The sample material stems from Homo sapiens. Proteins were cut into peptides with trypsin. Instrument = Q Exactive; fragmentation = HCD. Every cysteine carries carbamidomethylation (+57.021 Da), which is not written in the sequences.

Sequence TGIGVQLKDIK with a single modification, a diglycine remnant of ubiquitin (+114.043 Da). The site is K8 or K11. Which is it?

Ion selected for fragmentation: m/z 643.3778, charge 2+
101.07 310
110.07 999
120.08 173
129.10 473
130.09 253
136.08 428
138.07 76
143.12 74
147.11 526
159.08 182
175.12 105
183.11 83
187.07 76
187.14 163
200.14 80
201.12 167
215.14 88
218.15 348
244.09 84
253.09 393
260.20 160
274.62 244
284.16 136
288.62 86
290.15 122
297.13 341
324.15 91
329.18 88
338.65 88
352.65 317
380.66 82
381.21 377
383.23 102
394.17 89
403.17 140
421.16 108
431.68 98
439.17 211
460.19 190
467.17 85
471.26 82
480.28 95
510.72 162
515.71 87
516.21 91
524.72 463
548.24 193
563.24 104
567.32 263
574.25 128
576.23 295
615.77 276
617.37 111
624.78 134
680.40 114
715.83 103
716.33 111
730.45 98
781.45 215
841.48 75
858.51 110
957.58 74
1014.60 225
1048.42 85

The fragment evidence, y1 at 147.11 and y2 at 260.20, agrees with K8 but not with K11. The modified residue is K8: TGIGVQLK[GG]DIK.

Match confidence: 99%
Peaks accounted for: 147.11 is y1 | 260.20 is y2 | 617.37 is y4 | 730.45 is y5 | 858.51 is y6 | 957.58 is y7 | 1014.60 is y8 | 159.08 is b2 | 329.18 is b4 | 129.10 is y1-H2O | 130.09 is y1-NH3 | 841.48 is y6-NH3 | 101.07 is immonium Q
Likely also present: HDWHQTGGEVTISVYAK (3+), giving 218.15 is y2 | 253.09 is b2 | 381.21 is y3 | 439.17 is b3 | 480.28 is y4 | 567.32 is y5 | 576.23 is b4 | 680.40 is y6 | 781.45 is y7 | 1048.42 is b9